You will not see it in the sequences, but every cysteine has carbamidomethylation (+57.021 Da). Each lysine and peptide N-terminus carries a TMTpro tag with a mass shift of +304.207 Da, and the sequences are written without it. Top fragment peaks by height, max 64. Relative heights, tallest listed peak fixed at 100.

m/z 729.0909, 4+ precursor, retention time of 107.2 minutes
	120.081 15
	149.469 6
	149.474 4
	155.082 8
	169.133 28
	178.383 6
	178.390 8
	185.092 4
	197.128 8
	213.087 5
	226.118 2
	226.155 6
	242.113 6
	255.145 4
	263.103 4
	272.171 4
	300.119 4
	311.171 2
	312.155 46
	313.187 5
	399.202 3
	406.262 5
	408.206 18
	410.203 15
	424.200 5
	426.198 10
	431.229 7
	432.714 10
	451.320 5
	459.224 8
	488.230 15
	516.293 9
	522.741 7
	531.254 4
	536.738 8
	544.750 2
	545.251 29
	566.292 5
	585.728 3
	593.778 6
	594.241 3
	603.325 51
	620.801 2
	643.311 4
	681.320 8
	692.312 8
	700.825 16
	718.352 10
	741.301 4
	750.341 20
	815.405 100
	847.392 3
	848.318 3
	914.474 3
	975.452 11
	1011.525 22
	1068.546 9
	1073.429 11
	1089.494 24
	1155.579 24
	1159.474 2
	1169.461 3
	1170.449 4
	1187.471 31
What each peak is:
| m/z | ion |
|---|---|
| 120.081 | Imm-F |
| 155.082 | internal GP |
| 169.133 | internal PV-CO |
| 185.092 | internal SP |
| 197.128 | internal PV |
| 213.087 | internal PD |
| 226.118 | internal PQ |
| 242.113 | internal SGP |
| 255.145 | y2-NH3+ |
| 263.103 | internal DF |
| 272.171 | y2+ |
| 300.119 | internal PDS |
| 311.171 | internal NPV |
| 312.155 | internal PVD |
| 399.202 | y7-H2O++ |
| 406.262 | b1+ |
| 408.206 | y7++ |
| 426.198 | internal NPVD |
| 459.224 | internal PVDF |
| 516.293 | y4+ |
| 566.292 | b2+ |
| 603.325 | y5+ |
| 681.320 | b3+ |
| 718.352 | y6+ |
| 750.341 | b4-H3PO4+ |
| 815.405 | y7+ |
| 847.392 | b5-H3PO4+ |
| 848.318 | b4+ |
| 914.474 | y8+ |
| 975.452 | b6-H3PO4+ |
| 1011.525 | y9+ |
| 1068.546 | y10+ |
| 1073.429 | b6+ |
| 1089.494 | b7-H3PO4+ |
| 1155.579 | y11+ |
| 1159.474 | a7+ |
| 1169.461 | b7-H2O+ |
| 1170.449 | b7-NH3+ |
| 1187.471 | b7+ |
Call: TCDS(+79.97)PQNPVDFISGPVPDSPFPR
Probability: 99%
Other contenders: none
Chemical formula: C119[13C]7H191N30[15N]2O43PS | Error: -1.1 ppm | Intensity explained: 74% | Cleavages seen: 15 of 22 | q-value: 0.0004 | Organism: Mus musculus | Measured neutral mass: 2912.334 Da | Order not fixed by the main ion series: P5-Q6, P8-I12, P20-F21, P22-R23

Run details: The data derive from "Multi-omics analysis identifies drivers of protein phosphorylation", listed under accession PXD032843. The specimen is from Mus musculus. Sample conditions: strain: Collaborative Cross strains (mixed in multiplex); material: kidney; treatment: fasted 6 hours; extract: Fe-NTA phosphopeptide enrichment; multiplexed samples: male and female mice of 58 Collaborative Cross strains plus pooled reference. The digesting enzyme was trypsin. MS2 fragmentation method: HCD.